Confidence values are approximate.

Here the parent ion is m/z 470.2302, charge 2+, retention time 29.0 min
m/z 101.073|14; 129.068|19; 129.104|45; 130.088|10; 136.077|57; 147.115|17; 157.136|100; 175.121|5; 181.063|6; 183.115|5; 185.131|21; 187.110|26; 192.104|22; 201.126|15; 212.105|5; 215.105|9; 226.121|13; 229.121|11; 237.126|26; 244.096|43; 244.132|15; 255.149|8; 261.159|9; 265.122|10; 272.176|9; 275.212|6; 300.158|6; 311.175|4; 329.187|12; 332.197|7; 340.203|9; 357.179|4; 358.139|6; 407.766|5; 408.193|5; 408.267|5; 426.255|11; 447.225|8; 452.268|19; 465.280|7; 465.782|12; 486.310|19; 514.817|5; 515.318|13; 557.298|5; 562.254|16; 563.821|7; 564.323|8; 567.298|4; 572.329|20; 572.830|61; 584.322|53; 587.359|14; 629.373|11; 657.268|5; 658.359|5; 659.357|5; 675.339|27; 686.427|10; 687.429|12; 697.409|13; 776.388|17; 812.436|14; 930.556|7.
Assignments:
y1 +K 147.115
y2 +N 261.159
y3 +A 332.197
y4 +D 447.225
y5 +D 562.254
y6 +I 675.339
y7 +T 776.388
b2 +YT 265.122
y1-H2O 129.104
y1-NH3 130.088
y2-NH3 244.132
a2 237.126
imm. Y 136.077
Rank 1: YTIDDANK [99%]
Mods: none; Calculated monoisotopic mass: 938.4345 Da; Precursor error: +12.0 ppm; Bonds covered: 7 of 7
Probably mixed in: GADLNPTPR, 2+, precursor 470.75. Ions: b2 129.068, y1 175.121, b3 244.096, y2 272.176, b4 357.179, y5 584.322, y6 697.409, y7 812.436

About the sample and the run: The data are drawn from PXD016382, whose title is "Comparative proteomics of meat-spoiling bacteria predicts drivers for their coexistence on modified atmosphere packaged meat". The sample: material: bacterial cells; medium: meat simulation medium; time: exponential growth phase. Digestion of the proteins employed trypsin. The spectra come from Q Exactive HF-X, and fragmentation was by HCD.